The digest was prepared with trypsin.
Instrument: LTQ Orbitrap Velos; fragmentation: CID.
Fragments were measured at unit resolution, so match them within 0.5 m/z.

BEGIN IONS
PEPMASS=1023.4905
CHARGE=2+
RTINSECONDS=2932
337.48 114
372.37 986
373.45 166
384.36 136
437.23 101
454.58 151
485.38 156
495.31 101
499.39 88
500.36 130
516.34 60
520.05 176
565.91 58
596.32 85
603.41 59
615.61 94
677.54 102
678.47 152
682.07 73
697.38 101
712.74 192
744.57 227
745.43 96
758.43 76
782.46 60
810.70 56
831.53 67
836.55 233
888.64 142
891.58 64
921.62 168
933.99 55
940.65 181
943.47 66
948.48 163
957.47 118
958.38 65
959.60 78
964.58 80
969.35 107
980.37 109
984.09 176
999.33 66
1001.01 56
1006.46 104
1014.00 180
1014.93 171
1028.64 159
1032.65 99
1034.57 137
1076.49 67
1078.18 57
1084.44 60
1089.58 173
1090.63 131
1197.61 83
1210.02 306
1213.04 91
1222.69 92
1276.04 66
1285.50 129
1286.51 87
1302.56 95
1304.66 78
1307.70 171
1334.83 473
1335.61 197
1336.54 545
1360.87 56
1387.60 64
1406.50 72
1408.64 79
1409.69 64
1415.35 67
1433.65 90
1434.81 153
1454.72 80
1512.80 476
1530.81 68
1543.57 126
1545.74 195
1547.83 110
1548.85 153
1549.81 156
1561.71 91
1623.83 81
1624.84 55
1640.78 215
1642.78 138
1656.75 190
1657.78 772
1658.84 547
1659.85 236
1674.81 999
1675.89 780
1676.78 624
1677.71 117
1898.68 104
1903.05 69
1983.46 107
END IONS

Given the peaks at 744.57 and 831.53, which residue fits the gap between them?
The residue mass of serine (S) is 87.03, which matches the gap of 86.96.

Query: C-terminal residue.
Lysine, i.e. K.

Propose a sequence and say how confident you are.
  GDVNLNVNMGSNSQMIPQK, 0.99

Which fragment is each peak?
372.37 y3 +PQK
485.38 y4 +I
744.57 y6 +QM
831.53 y7 +S
1032.65 y9 +SN
1089.58 y10 +G
1334.83 y12 +NM
1433.65 y13 +V
1547.83 y14 +N
499.39 b5
712.74 b7 +NV
957.47 b9 +NM
1302.56 b13
1561.71 b15 +QM
1674.81 b16 +I
1530.81 y14-NH3
596.32 b6-NH3
940.65 b9-NH3
1084.44 b11-NH3
1197.61 b12-H2O
1656.75 b16-H2O
1657.78 b16-NH3
373.45 y3 isotope
745.43 y6 isotope
958.38 b9 isotope
1090.63 y10 isotope
1658.84 b16-NH3 isotope
1675.89 b16 isotope